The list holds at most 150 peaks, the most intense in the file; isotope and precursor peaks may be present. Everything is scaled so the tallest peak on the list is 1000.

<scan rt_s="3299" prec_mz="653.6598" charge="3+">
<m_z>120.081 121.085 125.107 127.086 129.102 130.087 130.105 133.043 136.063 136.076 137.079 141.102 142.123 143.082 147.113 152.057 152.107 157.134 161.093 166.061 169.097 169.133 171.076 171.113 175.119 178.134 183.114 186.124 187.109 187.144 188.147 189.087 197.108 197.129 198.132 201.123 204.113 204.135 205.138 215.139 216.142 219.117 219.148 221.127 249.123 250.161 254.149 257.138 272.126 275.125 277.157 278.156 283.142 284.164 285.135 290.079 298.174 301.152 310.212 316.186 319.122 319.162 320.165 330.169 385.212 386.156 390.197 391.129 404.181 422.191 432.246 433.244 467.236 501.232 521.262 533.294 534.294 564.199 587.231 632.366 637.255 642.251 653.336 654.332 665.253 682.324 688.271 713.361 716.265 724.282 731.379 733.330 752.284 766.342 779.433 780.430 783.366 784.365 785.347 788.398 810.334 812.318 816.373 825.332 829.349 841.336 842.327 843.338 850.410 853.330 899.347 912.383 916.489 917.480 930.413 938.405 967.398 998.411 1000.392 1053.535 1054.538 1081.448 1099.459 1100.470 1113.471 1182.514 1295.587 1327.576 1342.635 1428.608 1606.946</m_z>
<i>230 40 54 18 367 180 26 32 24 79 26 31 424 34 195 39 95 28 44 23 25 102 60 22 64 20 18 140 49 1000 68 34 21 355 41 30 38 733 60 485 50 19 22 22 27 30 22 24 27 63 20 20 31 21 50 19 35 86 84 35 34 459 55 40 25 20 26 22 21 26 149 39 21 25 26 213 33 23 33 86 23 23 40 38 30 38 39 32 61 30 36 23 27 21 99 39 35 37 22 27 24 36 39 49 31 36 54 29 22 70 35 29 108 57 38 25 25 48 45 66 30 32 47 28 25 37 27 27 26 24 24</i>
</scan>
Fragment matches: immonium F 120.081, immonium F isotope 121.085, y1-H2O 129.102, y1-NH3 130.087, y1-H2O isotope 130.105, immonium C(cam) 133.043, y1 147.113, TS-CO internal 161.093, TS-H2O internal 171.076, VT-H2O internal 183.114, y2-H2O 186.124, y2-NH3 187.109, a2 187.144, a2 isotope 188.147, TS internal 189.087, b2-H2O 197.129, b2-H2O isotope 198.132, VT internal 201.123, y2 204.135, y2 isotope 205.138, b2 215.139, b2 isotope 216.142, HF-CO internal 257.138, HH internal 275.125, HF internal 285.135, C[+57.0215]E internal 290.079, TLT-H2O internal 298.174, y3-H2O 301.152, b3-H2O 310.212, TLT internal 316.186, y3 319.162, y3 isotope 320.165, TID internal 330.169, TC[+57.0215]E internal 391.129, HHF internal 422.191, y4 432.246, HHFV internal 521.262, y5 533.294, y5 isotope 534.294, C[+57.0215]EHH internal 564.199, y6 632.366, y7 779.433, y7 isotope 780.430, y14^2 816.373, y8 916.489
First choice: ITLTSTC[+57.0215]EHHFVTIDGK
P(correct): 99%
Also possible: none found
PTMs: carbamidomethylation on C7 | Formula: C85H135N23O28S | Precursor mass error: +0.4 ppm | Backbone bonds with an ion: 10 of 16 | Species: Proteus mirabilis | Precursor neutral mass: 1957.958 Da

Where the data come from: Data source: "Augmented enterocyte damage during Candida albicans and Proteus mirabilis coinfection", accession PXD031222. Organisms in this study: Candida albicans and Proteus mirabilis HI4320. Recorded for this sample: strain: HI4320; medium: KBM cell culture medium; treatment: none (unconditioned medium); time: 5 h. Proteins were proteolysed with trypsin. Tandem mass spectra were obtained on Q Exactive HF.